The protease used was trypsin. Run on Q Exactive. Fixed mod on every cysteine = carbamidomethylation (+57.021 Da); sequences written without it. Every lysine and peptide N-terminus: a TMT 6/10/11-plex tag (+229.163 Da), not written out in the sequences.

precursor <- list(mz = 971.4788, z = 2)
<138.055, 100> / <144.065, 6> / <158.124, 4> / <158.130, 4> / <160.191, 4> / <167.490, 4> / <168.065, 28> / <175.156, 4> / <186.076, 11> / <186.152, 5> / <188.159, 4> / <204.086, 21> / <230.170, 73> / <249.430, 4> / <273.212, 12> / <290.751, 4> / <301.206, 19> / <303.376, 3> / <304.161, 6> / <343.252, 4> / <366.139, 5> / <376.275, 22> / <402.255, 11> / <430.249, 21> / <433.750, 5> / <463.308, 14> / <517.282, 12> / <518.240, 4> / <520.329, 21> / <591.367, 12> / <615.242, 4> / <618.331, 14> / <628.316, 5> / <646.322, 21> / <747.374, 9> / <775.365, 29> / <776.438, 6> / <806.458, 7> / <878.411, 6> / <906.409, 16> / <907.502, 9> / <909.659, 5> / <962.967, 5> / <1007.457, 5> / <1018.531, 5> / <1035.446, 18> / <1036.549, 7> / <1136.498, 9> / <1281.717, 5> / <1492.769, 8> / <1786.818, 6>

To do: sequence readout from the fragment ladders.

Precursor m/z 971.4788, charge 2+, neutral mass 1940.943 Da.

y series, C-terminal end first, starting from the mass of water plus a proton (19.018):
y1 376.275: +357.257 = K(+229.16)
y2 463.308: +87.033 = S
y3 520.329: +57.021 = G
y4 591.367: +71.038 = A
y6 806.458: +215.091 = a gap (could be N + T, or Q + S, in either order)
y7 907.502: +101.044 = T
y8 1036.549: +129.047 = E
Beyond the last y ion, up to the whole peptide (MH+): 905.40 = an unresolved gap

The b series goes from the N-terminus, and its starting value is a proton (1.007):
b1 301.206: +300.199 = A with the terminal +229.16
b2 430.249: +129.043 = E
b3 517.282: +87.033 = S
b4 646.322: +129.040 = E
b5 775.365: +129.043 = E
b6 906.409: +131.044 = M
b7 1035.446: +129.037 = E
b8 1136.498: +101.052 = T

Sequence with mass gaps: AESEEMET<gap 215.091>AGSK.

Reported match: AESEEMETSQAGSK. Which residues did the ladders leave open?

- SQ: calculated 215.091, observed 215.091
The whole peptide comes to 1940.940 Da, against 1940.943 measured.

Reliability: confident, 99%
Fragment ions: 230.17 -> intact tag, 775.37 -> b5, 376.28 -> y1, 646.32 -> b4, 520.33 -> y3, 430.25 -> b2, 301.21 -> b1, 1035.45 -> b7, 906.41 -> b6, 463.31 -> y2, 618.33 -> a4, 517.28 -> b3, 273.21 -> a1, 591.37 -> y4, 402.26 -> a2, 747.37 -> a5, 907.50 -> y7, 1136.50 -> b8, 1036.55 -> y8, 806.46 -> y6, 878.41 -> a6, 628.32 -> b4-H2O, 1007.46 -> a7, 962.97 -> parent-NH3²⁺, 1018.53 -> y8-H2O